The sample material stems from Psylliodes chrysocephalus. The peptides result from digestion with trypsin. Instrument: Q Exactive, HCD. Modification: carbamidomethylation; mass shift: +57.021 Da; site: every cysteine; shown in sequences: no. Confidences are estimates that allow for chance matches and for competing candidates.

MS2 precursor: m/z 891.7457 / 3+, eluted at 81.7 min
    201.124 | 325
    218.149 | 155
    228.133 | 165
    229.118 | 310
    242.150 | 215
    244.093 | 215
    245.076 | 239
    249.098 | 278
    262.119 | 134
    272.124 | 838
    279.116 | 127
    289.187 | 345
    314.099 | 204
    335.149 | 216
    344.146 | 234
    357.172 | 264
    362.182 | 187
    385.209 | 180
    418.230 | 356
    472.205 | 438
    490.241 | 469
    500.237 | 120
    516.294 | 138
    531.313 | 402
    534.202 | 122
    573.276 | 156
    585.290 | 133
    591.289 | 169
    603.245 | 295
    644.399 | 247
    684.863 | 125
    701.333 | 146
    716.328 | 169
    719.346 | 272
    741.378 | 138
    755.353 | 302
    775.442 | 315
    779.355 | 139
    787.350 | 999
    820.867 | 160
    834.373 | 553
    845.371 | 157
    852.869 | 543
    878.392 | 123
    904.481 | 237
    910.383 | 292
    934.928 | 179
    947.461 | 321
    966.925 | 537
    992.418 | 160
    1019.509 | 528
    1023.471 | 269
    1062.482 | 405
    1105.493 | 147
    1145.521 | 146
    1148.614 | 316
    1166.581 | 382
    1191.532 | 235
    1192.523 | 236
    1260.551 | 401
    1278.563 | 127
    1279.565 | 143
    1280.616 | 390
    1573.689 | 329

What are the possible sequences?
GVDLDQLLDMPNEQLM(+15.99)ELMHCR, probability 0.99

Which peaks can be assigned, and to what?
{"b3": 272.124, "y2": 335.149, "int DLD": 344.146, "b4": 385.209, "y3": 472.205, "b5": 500.237, "y4": 603.245, "y5": 716.328, "b7": 741.378, "y12-CH4SO^2+": 755.353, "y12^2+": 787.350, "y13-CH4SO^2+": 820.867, "y6": 845.371, "y13^2+": 852.869, "y14^2+": 910.383, "y15-CH4SO^2+": 934.928, "y15^2+": 966.925, "y7": 992.418, "y16^2+": 1023.471, "y8": 1105.493, "y12": 1573.689}